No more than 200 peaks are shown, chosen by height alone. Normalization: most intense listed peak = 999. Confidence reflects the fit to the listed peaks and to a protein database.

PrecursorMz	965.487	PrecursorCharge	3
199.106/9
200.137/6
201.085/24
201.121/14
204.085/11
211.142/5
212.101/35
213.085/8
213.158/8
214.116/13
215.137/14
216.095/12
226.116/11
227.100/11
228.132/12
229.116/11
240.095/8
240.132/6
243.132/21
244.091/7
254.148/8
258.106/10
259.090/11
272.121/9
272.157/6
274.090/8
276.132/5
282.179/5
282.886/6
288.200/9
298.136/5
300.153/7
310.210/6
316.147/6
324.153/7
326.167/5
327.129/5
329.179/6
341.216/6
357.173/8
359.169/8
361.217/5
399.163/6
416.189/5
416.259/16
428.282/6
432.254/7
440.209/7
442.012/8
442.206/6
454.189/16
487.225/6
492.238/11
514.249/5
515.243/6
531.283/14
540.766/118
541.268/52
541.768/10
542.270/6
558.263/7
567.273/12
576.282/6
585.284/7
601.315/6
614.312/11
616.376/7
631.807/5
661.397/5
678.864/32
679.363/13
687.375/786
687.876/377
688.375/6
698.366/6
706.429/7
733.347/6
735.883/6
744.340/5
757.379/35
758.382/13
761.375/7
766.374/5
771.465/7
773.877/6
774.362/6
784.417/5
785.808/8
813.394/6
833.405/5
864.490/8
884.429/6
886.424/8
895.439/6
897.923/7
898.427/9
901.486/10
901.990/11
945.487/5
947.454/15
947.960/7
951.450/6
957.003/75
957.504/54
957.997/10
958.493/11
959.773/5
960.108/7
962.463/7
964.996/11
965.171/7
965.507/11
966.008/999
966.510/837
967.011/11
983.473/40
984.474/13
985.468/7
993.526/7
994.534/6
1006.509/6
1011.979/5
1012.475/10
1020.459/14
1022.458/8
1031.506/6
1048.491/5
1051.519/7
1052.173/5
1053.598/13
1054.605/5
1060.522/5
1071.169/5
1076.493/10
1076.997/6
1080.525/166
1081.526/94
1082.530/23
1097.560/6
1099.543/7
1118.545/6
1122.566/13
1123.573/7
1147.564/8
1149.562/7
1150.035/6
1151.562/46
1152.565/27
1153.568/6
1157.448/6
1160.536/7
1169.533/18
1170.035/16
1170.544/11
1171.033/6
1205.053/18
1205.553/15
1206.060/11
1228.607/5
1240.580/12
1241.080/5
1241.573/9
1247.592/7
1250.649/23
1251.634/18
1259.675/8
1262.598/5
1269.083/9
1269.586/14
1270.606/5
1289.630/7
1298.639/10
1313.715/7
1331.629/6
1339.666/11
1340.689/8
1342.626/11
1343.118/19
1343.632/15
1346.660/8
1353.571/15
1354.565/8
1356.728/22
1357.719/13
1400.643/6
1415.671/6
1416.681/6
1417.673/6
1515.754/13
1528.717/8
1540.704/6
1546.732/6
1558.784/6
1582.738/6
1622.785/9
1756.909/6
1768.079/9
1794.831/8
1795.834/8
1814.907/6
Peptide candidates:
* EAVGDLLDAFKEEQVVAPPEPESAPTR (90%)
Formula: C127H200N32O45; Theoretical neutral mass: 2893.4345 Da; Taxon: Sparus aurata; Neutral mass: 2893.439 Da
Matched peaks: y5 = 531.28, y7 = 757.38, y8 = 886.42, y9 = 983.47, y9++ = 492.24, y10 = 1080.53, y10++ = 540.77, y11 = 1151.56, y11++ = 576.28, b2 = 201.09, b3 = 300.15, b4 = 357.17, b6 = 585.28, b7 = 698.37, b8 = 813.39, b9 = 884.43, b10 = 1031.51, b17 = 1814.91, y4-NH3++ = 214.12, y24-NH3++ = 1289.63, b5-H2O = 454.19, b6-H2O = 567.27, b13-NH3 = 1400.64, b14-NH3 = 1528.72, b20-H2O++ = 1060.52, a3 = 272.16, a4 = 329.18, AVG internal = 228.13, VGD internal = 272.12, PPE internal = 324.15, KEEQ internal = 515.24, y10++ isotope = 541.27, y10++ 2nd isotope = 541.77, y10++ 3rd isotope = 542.27, y7 isotope = 758.38, y9 isotope = 984.47, y10 isotope = 1081.53, y10 2nd isotope = 1082.53, y11 isotope = 1152.57, y11 2nd isotope = 1153.57

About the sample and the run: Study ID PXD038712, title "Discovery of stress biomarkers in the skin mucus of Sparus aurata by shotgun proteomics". Biological source: Sparus aurata. Conditions of this sample: material: skin mucus; treatment: hypoxia. enzyme=trypsin. Measurements were performed with Q Exactive as the instrument.